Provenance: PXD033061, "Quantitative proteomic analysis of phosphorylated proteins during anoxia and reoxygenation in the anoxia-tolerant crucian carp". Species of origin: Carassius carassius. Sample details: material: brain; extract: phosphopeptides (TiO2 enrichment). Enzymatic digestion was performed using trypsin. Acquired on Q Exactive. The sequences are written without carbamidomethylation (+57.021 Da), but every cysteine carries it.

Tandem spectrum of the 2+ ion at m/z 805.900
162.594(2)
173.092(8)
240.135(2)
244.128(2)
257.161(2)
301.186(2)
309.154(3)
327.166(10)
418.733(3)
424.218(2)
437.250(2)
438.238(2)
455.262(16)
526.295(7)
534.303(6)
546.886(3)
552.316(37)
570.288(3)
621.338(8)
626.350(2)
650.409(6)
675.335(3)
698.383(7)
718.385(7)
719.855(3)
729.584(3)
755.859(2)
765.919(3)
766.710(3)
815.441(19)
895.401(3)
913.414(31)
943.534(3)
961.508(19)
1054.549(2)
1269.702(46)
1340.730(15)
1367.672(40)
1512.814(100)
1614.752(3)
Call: TAAPTQKPPS(+79.97)PPGPGK 0.99
Mods: phosphorylation on S10 | Formula: C68H112N19O24P | Explained intensity: 66% | Observed mass: 1609.785 Da
Matched peaks:
173.092: b_2
240.135: int(AAP)
244.128: b_3
257.161: int(QK)
301.186: y_3
309.154: int(PGPG)
327.166: int(PTQ)
424.218: b_5-18
438.238: y_5-17
455.262: y_5
552.316: y_6
570.288: b_6
621.338: y_7-98
675.335: y_13-18^2
698.383: b_7
718.385: y_8-98
719.855: y_14^2
815.441: y_9-98
895.401: y_9-18
913.414: y_9
943.534: y_10-98
961.508: b_10-98
1269.702: y_13-98
1340.730: y_14-98
1367.672: y_13